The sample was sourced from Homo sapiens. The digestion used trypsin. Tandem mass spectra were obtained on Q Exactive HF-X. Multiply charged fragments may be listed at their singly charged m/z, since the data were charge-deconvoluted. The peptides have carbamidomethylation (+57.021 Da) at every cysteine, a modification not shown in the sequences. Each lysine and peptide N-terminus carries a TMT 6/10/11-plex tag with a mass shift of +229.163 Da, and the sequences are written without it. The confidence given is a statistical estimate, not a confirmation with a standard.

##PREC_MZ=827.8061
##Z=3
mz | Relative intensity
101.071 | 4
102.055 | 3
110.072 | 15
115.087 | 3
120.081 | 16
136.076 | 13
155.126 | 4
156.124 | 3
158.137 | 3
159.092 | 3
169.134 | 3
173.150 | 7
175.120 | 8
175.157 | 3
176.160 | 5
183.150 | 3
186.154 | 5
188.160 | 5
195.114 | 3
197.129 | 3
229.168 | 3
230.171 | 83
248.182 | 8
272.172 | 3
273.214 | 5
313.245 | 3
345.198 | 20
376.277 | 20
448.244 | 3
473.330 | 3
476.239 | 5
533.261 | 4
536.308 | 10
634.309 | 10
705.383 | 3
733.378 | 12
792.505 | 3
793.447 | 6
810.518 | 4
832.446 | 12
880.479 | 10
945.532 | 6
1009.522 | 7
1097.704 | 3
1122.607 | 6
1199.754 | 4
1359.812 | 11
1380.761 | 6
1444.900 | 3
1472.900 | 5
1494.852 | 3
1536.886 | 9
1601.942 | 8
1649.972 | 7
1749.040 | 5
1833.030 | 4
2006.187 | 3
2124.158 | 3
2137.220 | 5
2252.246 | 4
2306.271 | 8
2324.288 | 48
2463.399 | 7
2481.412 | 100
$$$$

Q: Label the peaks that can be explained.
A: 376.277 -> y1, 536.308 -> y2, 793.447 -> y5, 880.479 -> y6, 1009.522 -> y7, 1122.607 -> y8, 1536.886 -> y10, 1649.972 -> y11, 1749.040 -> y12, 2006.187 -> y15, 2137.220 -> y16, 345.198 -> b1, 476.239 -> b2, 533.261 -> b3, 634.309 -> b4, 733.378 -> b5, 832.446 -> b6, 945.532 -> b7, 1359.812 -> b9, 1472.900 -> b10, 1601.942 -> b11, 1833.030 -> b14, 448.244 -> a2, 705.383 -> a5, 1444.900 -> a10, 2481.412 -> parent, 102.055 -> E immonium, 230.171 -> whole tag

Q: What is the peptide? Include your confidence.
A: DMGTVVLGKLESGSICK, 99%